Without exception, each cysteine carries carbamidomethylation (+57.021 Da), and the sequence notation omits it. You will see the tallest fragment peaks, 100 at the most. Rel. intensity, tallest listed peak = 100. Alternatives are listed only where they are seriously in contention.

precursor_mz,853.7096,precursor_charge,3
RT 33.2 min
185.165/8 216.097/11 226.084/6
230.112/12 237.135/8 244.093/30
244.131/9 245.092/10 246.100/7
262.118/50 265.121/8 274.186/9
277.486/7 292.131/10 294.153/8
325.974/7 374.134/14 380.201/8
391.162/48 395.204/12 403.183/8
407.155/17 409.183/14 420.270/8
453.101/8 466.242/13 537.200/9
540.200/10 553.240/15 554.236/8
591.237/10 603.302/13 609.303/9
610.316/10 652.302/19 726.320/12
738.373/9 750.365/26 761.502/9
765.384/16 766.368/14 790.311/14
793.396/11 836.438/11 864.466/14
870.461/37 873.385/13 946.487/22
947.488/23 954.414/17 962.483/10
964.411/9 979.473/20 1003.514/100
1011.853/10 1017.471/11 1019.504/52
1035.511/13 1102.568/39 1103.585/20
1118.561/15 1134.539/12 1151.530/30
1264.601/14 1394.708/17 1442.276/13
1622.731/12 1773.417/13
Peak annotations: [(790.31, "y6"), (591.24, "y9++ +EDF"), (954.41, "y16++"), (244.13, "b3 +TAA"), (553.24, "b6 +N(deam)GH"), (652.30, "b7 +V"), (765.38, "b8 +I"), (864.47, "b9 +V"), (979.47, "b10 +D"), (1151.53, "b12 +GD"), (1264.60, "b13 +I"), (1622.73, "b16 +NED"), (726.32, "y6-CH4SO"), (873.39, "y7-CH4SO")]
Top hit: TAAN(deam)GHVIVDGDINEDFSHDEM(ox)R
Conf.: probable
Next best: TAAN(deam)GHVIVDGDINEDFSH(ox)DEMR (outside chance)
The site of the modification is ambiguous.
Error: +3.5 ppm; Bond coverage: 11 of 22; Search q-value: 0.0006; Protein: Putative glycolate oxidase, subunit GlcD (HMP0721_1530, E6MHP5); Protein's organism: Pseudoramibacter alactolyticus

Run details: Organisms in this study: Anaerostipes caccae and Pseudoramibacter alactolyticus. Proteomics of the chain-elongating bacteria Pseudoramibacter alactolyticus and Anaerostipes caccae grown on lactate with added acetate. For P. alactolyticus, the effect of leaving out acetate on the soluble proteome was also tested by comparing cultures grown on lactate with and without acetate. The sample: material: cells; time: mid-exponential phase. Digest: trypsin. MS/MS on Q Exactive, fragmentation by HCD.